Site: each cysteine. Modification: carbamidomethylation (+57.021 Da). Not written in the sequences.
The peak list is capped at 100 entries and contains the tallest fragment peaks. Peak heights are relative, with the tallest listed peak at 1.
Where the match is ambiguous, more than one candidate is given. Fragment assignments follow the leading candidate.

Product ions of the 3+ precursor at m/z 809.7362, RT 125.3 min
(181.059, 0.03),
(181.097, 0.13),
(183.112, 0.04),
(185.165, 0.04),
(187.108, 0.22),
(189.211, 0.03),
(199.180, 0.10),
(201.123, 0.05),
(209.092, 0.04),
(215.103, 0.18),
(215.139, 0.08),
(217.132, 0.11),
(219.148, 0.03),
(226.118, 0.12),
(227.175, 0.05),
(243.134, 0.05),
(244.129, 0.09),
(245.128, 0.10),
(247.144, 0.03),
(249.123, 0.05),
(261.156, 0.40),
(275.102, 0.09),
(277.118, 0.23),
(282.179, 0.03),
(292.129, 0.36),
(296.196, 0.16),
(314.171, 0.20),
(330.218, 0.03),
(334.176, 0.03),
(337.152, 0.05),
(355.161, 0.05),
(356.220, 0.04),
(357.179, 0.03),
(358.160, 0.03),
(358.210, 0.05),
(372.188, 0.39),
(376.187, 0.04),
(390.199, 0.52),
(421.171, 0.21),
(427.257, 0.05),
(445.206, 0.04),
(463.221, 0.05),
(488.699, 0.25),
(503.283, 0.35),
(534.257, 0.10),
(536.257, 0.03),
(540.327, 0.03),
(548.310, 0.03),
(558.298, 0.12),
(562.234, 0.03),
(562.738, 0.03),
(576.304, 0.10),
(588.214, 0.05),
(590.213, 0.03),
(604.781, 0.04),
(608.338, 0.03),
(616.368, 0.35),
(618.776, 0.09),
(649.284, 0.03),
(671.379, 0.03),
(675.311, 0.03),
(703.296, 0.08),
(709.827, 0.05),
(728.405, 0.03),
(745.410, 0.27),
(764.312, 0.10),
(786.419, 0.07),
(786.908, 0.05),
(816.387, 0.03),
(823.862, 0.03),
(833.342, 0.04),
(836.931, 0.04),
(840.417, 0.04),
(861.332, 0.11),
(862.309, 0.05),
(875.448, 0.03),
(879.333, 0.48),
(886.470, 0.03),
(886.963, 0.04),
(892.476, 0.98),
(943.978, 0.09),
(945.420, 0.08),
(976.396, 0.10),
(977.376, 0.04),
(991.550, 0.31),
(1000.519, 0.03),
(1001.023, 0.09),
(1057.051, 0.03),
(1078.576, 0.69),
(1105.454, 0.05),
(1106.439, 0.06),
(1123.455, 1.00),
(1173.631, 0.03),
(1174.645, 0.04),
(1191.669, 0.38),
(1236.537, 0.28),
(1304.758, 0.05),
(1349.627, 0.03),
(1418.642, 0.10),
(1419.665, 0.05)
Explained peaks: y2 +NK = 261.16, y3 +E = 390.20, y4 +L = 503.28, y5 +L = 616.37, y6 +E = 745.41, y7 +F = 892.48, y8 +V = 991.55, y9 +S = 1078.58, y10 +L = 1191.67, y11 +I = 1304.76, b2 +YQ = 292.13, b3 +E = 421.17, b4 +L = 534.26, b5 +D = 649.28, b6 +D = 764.31, b7 +D = 879.33, b8 +P = 976.40, b9 +F = 1123.46, b10 +I = 1236.54, b11 +L = 1349.63, y2-NH3 = 244.13, y3-H2O = 372.19, y7-NH3 = 875.45, y10-NH3 = 1174.65, b2-NH3 = 275.10, b7-H2O = 861.33, b7-NH3 = 862.31, b9-H2O = 1105.45, b9-NH3 = 1106.44, b12-H2O = 1418.64, int. LS-H2O = 183.11, int. SV = 187.11, int. IL-CO = 199.18, int. LS = 201.12, int. EL-CO = 215.14, int. PF-CO = 217.13, int. VF-CO = 219.15, int. IL = 227.18, int. EL = 243.13, int. PF = 245.13, int. VF = 247.14, int. FE-CO = 249.12, int. FE = 277.12, int. SVF = 334.18, int. ELL = 356.22, int. LEN = 357.18, int. ELD = 358.16, int. PFI = 358.21, int. VFE = 376.19, int. SVFE = 463.22
Best match: YQELDDDPFILSVFELLENK
Reliability: 0.99
Modified residues: none | Calculated monoisotopic mass: 2426.1893 Da | Mass error: -1.1 ppm | Protein match: Immunity protein WapI (wapI, Q07836) | Precursor neutral mass: 2426.187 Da | Order not shown by the fragments: Y1-Q2, N19-K20

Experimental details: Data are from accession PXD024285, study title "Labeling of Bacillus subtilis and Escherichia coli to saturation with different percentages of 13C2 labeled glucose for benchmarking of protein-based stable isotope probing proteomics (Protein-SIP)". Species listed for the study: Escherichia coli and Bacillus subtilis subsp. subtilis 6051-HGW. Peptides were produced with trypsin as the protease. Spectra were recorded on Q Exactive Plus using HCD fragmentation.